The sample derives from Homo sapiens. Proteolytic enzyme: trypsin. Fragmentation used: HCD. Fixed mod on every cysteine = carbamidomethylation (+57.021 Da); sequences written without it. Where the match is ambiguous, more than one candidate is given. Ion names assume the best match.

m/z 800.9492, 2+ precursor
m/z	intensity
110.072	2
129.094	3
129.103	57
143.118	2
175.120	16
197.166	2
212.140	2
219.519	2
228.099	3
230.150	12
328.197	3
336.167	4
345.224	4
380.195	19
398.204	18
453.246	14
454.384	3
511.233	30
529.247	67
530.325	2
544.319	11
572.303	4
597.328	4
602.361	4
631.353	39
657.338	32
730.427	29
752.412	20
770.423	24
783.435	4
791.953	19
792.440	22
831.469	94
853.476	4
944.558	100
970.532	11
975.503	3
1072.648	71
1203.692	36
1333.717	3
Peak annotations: 175.120: y1 | 212.140: int TK-H2O | 230.150: int TK | 328.197: y3-NH3 | 345.224: y3 | 380.195: b4-H2O | 398.204: b4 | 511.233: b5-H2O | 529.247: b5 | 544.319: y5 | 631.353: y6 | 657.338: b6 | 730.427: y7 | 752.412: b7-H2O | 770.423: b7 | 792.440: p-NH3++ | 831.469: y8 | 944.558: y9 | 970.532: b9 | 1072.648: y10 | 1203.692: y11
Proposed peptide: (pyro)-QGTKMKLTVSAQGIR (0.99)
Formula: C68H121N21O21S
Theoretical neutral mass: 1599.8767 Da
Mass error: +4.5 ppm
Cleavages seen: 9 of 14
Observed mass: 1599.884 Da